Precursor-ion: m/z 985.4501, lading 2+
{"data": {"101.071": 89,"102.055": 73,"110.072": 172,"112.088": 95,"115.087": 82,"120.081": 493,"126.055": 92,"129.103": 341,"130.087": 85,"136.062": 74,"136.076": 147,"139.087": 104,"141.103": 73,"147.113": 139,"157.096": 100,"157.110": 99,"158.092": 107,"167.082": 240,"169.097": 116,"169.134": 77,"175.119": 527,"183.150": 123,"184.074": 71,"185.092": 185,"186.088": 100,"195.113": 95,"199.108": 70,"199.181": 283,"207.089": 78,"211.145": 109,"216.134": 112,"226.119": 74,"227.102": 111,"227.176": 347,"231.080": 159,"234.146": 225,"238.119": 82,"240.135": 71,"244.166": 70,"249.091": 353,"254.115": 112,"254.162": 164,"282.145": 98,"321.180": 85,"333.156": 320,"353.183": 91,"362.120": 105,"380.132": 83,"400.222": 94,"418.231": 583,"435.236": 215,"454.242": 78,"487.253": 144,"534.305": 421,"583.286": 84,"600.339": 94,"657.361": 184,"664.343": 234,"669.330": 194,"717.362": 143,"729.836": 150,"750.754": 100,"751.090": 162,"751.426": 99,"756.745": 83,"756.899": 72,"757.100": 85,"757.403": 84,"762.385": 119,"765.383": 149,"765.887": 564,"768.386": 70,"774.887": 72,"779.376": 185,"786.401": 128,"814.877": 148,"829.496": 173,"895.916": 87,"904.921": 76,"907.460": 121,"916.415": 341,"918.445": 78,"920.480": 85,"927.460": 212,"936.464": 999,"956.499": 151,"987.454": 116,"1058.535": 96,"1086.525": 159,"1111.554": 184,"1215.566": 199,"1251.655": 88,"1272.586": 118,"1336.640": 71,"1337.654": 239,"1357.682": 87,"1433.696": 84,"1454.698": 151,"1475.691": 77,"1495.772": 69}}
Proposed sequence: RPAEEAFDAVEGLS(+79.97)PSSK (confident, 99%)
Modifications: phosphorylation on S14; Precursor mass error: +1.3 ppm; Intensity explained: 35%; From protein: U4/U6.U5 tri-snRNP-associated protein 2 (NCU09547, Q7S2B4); Protein positions: 6-23
Ion assignments: 102.055 is immonium E, 112.088 is immonium R-NH3, 120.081 is immonium F, 129.103 is y1-H2O, 130.087 is y1-NH3, 147.113 is y1, 216.134 is y2-H2O, 234.146 is y2, 254.162 is b2, 321.180 is y3, 400.222 is y4-H2O, 418.231 is y4, 454.242 is b4, 487.253 is y5-H3PO4, 583.286 is b5, 600.339 is y6-H3PO4, 657.361 is y7-H3PO4, 786.401 is y8-H3PO4, 916.415 is b8, 936.464 is precursor-H3PO4²⁺, 956.499 is y10-H3PO4, 987.454 is b9, 1058.535 is a10, 1086.525 is b10, 1215.566 is b11, 1272.586 is b12, 1454.698 is b14-H3PO4

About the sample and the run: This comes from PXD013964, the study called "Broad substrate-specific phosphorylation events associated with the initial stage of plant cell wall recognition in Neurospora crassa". Sample: Neurospora crassa. Recorded for this sample: strain: FGSC 2489; genotype: wild type; medium: Vogel's salts, pre-grown on 2% sucrose; treatment: cellobiose; dose: 0.5%; time: 2 minute; extract: IMAC phosphopeptide enrichment. Protease: trypsin. Instrument = Q Exactive.